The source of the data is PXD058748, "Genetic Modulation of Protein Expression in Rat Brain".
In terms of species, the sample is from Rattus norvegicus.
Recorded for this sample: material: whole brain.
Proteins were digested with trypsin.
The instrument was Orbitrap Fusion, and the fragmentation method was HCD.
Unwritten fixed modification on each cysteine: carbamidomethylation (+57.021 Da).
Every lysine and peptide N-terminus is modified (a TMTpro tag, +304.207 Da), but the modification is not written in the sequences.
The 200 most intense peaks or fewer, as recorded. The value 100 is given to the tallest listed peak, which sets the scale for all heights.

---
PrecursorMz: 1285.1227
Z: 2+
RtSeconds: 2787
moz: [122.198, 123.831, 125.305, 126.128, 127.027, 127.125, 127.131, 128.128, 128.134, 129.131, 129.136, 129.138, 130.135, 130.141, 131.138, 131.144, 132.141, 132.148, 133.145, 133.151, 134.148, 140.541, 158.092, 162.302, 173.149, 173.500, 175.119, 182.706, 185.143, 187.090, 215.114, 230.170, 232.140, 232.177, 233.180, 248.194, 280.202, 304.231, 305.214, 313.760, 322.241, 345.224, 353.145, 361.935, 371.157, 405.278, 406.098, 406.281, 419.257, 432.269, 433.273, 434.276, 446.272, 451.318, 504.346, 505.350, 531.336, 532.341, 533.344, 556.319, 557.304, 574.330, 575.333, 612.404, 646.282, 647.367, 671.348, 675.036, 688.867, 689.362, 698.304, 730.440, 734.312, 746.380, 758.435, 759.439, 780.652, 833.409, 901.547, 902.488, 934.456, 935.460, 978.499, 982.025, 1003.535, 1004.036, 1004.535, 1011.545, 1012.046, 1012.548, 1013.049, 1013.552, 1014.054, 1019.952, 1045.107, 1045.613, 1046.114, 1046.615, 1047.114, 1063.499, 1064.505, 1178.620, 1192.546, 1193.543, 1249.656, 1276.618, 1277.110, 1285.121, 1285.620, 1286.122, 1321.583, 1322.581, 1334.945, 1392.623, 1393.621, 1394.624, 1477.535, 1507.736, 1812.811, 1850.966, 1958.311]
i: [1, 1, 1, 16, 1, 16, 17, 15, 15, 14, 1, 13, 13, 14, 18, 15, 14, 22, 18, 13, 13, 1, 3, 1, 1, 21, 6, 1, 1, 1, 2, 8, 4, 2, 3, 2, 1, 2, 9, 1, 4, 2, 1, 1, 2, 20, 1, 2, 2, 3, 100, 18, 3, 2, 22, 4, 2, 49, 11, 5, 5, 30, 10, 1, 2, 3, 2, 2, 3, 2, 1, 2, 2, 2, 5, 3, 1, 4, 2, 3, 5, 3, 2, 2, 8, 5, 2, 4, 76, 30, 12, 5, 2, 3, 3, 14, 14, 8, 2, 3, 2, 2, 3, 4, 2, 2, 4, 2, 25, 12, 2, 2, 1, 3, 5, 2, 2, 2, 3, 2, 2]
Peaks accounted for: y1 +R 175.12; y2 +G 232.14; y3 +L 345.22; y4 +T 446.27; y5 +Q 574.33; y7 +GD 746.38; y8 +S 833.41; y9 +T 934.46; y10 +E 1063.50; y11 +E 1192.55; y12 +E 1321.58; y13 +A 1392.62; b1 +Q 433.27; b2 +V 532.34; b4 +PE 758.44; b6 +GS 902.49; y1-NH3 158.09; y2-NH3 215.11; y5-H2O 556.32; y5-NH3 557.30; y6-H2O 671.35; a1 405.28; a2 504.35; a4 730.44; precursor²⁺ 1285.12; internal PEGS 371.16; internal PEGSFQ 646.28; intact tag 305.21; reporter 126.13; reporter 127.13; reporter 127.13; reporter 128.13; reporter 128.13; reporter 129.13; reporter 129.14; reporter 129.14; reporter 130.14; reporter 130.14; reporter 131.14; reporter 131.14; reporter 132.14; reporter 132.15; reporter 133.15; reporter 133.15; reporter 134.15; a1 iso1 406.28; b1 iso1 434.28; a2 iso1 505.35; b2 iso1 533.34; y5 iso1 575.33; b4 iso1 759.44; y9 iso1 935.46; y10 iso1 1064.51; y11 iso1 1193.54; y12 iso1 1322.58; y13 iso1 1393.62; y13 iso2 1394.62
Leading candidate: QVPEGSFQAEEETSGDQTLGR
Conf.: almost certain, 99%
Modified residues: only the fixed ones
Mass error: +1.7 ppm
Protein: NADH:ubiquinone oxidoreductase subunit V3 (Ndufv3, G3V644)
Position in protein: 339-359
Organism: Rattus norvegicus
Order taken from the database: P3-E4, G5-S6, F7-Q8, G15-D16